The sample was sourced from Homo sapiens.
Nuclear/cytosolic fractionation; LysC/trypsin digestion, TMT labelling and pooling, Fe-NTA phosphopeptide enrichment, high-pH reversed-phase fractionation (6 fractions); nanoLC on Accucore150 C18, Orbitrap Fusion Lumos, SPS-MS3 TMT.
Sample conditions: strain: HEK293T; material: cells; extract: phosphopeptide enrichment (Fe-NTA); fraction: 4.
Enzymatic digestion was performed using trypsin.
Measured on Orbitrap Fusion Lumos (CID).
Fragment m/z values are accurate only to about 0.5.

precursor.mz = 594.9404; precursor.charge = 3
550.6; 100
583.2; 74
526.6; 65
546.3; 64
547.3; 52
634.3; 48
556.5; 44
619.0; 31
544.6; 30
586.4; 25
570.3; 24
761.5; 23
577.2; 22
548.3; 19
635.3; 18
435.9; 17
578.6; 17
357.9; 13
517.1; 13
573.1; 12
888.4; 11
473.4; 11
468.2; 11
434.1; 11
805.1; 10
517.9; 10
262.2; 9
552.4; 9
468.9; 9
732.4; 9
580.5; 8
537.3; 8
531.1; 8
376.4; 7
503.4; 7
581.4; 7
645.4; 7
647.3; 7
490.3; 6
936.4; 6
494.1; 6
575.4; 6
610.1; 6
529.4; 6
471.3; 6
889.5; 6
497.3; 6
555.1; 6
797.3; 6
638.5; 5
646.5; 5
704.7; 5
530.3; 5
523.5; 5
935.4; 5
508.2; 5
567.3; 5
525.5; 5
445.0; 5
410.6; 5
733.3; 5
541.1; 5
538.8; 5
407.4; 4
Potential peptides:
* [+229.1629]-QLSSSSS[+79.9663]YSGDISR (30%)
* [+229.1629]-QLSSSS[+79.9663]SYSGDISR (30%)
* [+229.1629]-QLSSS[+79.9663]SSYSGDISR (20%)
* [+229.1629]-QLSSSSSY[+79.9663]SGDISR (10%)
From protein: Multidrug resistance-associated protein 1 (ABCC1, P33527); Protein positions: 913-926; Protein's organism: Homo sapiens
Peak annotations for the leading candidate:
- 262.2: y2+
- 471.3: b2+
- 490.3: y4+
- 526.6: y9++ or b8-H3PO4++
- 619.0: b9++
- 634.3: y6+
- 635.3: y6+ 13C
- 645.4: b4+
- 647.3: b10++
- 732.4: b5+
- 733.3: b5+ 13C
- 761.5: b12++
- 797.3: y7+
- 805.1: b13++
- 888.4: b7-H3PO4+
- 889.5: b7-H3PO4+ 13C